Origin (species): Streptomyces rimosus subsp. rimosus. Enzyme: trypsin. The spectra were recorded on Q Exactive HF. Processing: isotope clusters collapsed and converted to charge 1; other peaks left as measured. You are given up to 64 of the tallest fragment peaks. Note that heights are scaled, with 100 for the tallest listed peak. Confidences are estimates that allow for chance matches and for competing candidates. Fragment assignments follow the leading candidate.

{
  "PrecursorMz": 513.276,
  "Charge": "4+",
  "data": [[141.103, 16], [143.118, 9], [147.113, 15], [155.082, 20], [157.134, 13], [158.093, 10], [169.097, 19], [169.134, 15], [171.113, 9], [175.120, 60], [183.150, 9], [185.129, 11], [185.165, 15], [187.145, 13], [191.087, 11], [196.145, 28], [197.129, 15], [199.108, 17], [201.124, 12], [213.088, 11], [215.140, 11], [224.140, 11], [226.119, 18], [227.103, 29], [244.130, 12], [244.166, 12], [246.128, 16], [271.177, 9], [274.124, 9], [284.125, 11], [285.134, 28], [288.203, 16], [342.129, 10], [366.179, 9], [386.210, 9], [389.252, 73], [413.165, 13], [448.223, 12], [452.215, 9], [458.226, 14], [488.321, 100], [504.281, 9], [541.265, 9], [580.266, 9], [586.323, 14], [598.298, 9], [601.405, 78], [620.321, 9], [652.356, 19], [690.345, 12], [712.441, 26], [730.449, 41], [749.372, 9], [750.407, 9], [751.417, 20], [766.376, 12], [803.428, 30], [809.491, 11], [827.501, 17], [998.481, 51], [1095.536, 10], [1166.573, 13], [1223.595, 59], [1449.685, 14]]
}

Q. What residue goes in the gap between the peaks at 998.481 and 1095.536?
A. The residue mass of proline (P) is 97.053, which matches the gap of 97.055.

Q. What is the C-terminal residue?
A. Arginine, i.e. R.

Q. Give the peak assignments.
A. y1 +R (175.120), y2 +L (288.203), y3 +T (389.252), y4 +V (488.321), y5 +L (601.405), y6 +E (730.449), y7 +P (827.501), b2 +KD (244.130), b4 +DV (458.226), b5 +K (586.323), b9 (998.481), b10 +P (1095.536), b11 +A (1166.573), b12 +G (1223.595), b14 +PE (1449.685), y1-NH3 (158.093), y2-NH3 (271.177), y6-H2O (712.441), y7-H2O (809.491), b2-H2O (226.119), b2-NH3 (227.103), b3-NH3 (342.129), AP-CO internal (141.103), GP internal (155.082), AP internal (169.097), TL-CO internal (187.145), TL-H2O internal (197.129), VT internal (201.124), PD internal (213.088), TL internal (215.140), GPE internal (284.125), PDEA internal (413.165), PAGPE internal (452.215)

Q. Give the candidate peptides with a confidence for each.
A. KDDVKPDEAPAGPELVTLR
Estimated confidence: very high
Also possible: -